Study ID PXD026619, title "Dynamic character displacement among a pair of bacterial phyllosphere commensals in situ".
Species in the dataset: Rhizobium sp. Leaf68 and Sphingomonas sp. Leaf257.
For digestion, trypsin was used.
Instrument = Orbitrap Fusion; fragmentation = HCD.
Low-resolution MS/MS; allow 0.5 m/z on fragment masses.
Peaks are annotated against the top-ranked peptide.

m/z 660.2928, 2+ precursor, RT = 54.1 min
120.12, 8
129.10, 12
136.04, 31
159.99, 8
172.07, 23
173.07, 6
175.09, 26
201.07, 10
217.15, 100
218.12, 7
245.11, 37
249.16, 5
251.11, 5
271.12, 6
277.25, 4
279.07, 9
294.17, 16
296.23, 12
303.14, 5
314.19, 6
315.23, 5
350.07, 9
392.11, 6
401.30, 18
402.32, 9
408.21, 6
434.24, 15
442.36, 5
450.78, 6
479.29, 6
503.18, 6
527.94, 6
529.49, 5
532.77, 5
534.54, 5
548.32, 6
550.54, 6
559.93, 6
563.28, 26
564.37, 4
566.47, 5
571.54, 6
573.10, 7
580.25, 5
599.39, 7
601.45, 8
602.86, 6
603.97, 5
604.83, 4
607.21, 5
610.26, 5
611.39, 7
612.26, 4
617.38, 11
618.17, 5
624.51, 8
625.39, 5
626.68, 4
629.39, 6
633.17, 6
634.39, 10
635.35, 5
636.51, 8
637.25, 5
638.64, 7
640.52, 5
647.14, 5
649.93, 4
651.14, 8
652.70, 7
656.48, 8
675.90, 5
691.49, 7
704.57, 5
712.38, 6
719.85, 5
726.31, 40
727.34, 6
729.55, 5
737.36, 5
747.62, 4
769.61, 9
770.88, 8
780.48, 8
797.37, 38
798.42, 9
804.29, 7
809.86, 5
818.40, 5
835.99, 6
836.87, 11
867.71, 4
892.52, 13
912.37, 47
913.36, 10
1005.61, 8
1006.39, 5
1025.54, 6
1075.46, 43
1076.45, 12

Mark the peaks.
175.09 is y1, 303.14 is y2, 434.24 is y3, 563.28 is y4, 726.31 is y5, 797.37 is y6, 912.37 is y7, 1075.46 is y8, 245.11 is b2, 408.21 is b3, 217.15 is a2, 136.04 is immonium Y, 564.37 is y4 M+1, 727.34 is y5 M+1, 798.42 is y6 M+1, 913.36 is y7 M+1, 1076.45 is y8 M+1

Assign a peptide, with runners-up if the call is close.
1) MLYDAYEMQR	near certain, 99%